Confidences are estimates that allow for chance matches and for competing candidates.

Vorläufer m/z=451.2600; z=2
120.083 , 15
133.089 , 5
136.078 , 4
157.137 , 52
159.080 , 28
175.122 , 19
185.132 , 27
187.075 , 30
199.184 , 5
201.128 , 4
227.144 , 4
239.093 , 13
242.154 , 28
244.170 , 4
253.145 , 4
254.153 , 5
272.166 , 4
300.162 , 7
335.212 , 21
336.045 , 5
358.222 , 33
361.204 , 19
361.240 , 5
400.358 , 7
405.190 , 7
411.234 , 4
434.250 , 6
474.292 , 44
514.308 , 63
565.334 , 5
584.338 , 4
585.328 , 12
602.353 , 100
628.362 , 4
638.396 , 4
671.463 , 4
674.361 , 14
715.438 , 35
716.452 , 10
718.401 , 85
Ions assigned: 361.204 (y2), 715.438 (y5), 358.222 (y5++)
Candidates, best first:
* WLQLWR (less likely)
Observed mass: 900.505 Da

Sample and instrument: Sample from Homo sapiens. Protease for the digest: trypsin. Fragmentation technique: HCD.